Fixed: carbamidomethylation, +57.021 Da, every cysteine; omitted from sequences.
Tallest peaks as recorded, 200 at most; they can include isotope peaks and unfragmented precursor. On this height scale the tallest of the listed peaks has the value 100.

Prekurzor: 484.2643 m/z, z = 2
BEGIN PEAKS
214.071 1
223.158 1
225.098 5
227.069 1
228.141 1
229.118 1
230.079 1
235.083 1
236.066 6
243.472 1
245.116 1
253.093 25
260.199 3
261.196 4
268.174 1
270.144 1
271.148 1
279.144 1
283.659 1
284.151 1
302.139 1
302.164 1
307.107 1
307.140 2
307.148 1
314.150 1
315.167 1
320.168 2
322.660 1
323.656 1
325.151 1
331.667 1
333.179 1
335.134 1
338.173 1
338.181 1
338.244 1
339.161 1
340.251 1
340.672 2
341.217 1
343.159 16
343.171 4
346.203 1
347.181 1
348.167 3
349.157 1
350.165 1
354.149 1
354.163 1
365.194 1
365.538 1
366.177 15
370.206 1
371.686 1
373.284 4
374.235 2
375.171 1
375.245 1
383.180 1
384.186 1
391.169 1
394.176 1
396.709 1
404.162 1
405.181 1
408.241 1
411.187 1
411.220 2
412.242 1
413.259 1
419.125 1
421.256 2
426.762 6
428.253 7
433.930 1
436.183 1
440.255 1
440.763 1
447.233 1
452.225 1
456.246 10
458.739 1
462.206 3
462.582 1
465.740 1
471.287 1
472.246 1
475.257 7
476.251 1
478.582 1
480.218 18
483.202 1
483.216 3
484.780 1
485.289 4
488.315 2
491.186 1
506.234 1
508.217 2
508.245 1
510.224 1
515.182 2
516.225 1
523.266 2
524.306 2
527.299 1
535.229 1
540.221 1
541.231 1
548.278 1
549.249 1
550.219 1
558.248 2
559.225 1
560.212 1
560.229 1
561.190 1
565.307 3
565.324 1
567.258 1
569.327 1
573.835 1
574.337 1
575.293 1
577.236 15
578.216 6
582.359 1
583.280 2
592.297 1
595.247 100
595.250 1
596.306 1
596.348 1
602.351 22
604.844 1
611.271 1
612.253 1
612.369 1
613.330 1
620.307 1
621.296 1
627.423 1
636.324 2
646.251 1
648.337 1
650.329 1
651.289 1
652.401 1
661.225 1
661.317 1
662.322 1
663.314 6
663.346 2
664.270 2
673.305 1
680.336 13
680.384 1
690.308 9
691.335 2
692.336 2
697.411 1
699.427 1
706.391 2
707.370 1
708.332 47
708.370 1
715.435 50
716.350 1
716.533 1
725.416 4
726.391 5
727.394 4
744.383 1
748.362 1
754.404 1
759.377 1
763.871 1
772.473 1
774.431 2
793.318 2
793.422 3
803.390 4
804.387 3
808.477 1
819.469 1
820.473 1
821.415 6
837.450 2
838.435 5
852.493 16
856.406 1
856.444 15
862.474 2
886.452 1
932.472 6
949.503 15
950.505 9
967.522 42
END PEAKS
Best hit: DHINDIIK
Confidence in the match: 0.99
Close rivals: none in contention
Modifications: none | Bond coverage: 7 of 7 | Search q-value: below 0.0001 | From protein: Ras GTPase-activating-like protein IQGAP1 (Iqgap1, Q9JKF1) | Location: 834-841 | Taxon: Mus musculus | Precursor neutral mass: 966.514 Da | Residues the ladder does not order: none
Peak identities: a2 at 225.098; internal DI at 229.118; internal ND at 230.079; b2-H2O at 235.083; b2 at 253.093; y2 at 260.199; a3 at 338.181; internal IND at 343.159; b3-H2O at 348.167; internal HIN at 365.194; b3 at 366.177; y3 at 373.284; a4 at 452.225; internal INDI at 456.246; b4-H2O at 462.206; y4-NH3 at 471.287; p-H2O++ at 475.257; b4 at 480.218; b5-H2O at 577.236; b5-NH3 at 578.216; b5 at 595.247; y5 at 602.351; a6 at 680.336; b6 at 708.332; y6 at 715.435; a7 at 793.422; b7 at 821.415; y7 at 852.493; p at 967.522

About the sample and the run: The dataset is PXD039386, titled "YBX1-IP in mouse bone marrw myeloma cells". Sample species: Mus musculus. Conditions of this sample: material: bone marrow myeloma cells; treatment: immunoprecipitation with anti-YBX1 antibody; extract: YBX1 immunoprecipitate, in-gel trypsin digest. Enzymatic digestion was performed using trypsin. Peptides were fragmented with CID and the spectra were recorded on Q Exactive HF.